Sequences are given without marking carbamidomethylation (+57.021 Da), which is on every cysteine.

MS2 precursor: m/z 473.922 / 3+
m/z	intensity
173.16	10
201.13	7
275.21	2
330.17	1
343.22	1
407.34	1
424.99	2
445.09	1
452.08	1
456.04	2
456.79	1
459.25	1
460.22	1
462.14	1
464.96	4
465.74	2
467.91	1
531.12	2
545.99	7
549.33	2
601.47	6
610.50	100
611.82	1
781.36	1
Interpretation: SIEEIEVAPPKAH
Probability correct: 0.99
Could also be: none found
Mods: none | Elemental formula: C63H102N16O21 | Explained intensity: 85% | Bonds covered: 4 of 12 | Organism: Homo sapiens | Measured neutral mass: 1418.744 Da
Ion assignments:
173.16 → a2
201.13 → b2
275.21 → y5++
459.25 → b4
545.99 → y10++
549.33 → y5
601.47 → y11-H2O++
610.50 → y11++

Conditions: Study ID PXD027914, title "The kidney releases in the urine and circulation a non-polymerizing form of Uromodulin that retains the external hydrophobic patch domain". organism=Homo sapiens. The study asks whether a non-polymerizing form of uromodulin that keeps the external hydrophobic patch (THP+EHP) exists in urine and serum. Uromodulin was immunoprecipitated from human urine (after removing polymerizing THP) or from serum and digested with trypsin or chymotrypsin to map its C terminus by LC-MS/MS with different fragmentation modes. Sample details: method: Orbitrap Fusion Lumos, chymotrypsin digest, CID. Proteins were digested with chymotrypsin. Fragmentation = CID. The fragment scans are low resolution (about ±0.5 m/z).